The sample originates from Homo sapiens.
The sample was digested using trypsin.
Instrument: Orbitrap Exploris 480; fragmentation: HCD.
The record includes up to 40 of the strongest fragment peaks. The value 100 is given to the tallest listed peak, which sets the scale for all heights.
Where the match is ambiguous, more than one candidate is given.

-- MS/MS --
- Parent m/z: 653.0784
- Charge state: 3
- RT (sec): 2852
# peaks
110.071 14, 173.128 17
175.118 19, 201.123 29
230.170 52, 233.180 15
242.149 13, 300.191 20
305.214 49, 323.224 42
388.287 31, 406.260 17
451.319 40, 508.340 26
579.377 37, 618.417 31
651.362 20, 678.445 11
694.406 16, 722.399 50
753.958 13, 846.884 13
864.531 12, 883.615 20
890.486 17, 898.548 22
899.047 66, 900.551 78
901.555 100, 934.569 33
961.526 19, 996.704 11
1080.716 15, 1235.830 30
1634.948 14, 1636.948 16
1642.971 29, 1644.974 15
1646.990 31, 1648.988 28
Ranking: {"[TMTpro]-TSTGAPAAIK[TMTpro]K[TMTpro]": "high, 99%"}
PTMs: a TMTpro tag on the N-terminus, a TMTpro tag on K10 and a TMTpro tag on K11
Explained intensity: 29%
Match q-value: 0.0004
Residues whose order the peaks leave open: S2-G4, P6-A7
Identified fragments: intact tag 305.214, b1 406.260, y1 451.319, y6++ 618.417, b4 651.362, a5 694.406, b5 722.399, b10++ 753.958, y2 883.615, b7 890.486, b8 961.526, y3 996.704, y6 1235.830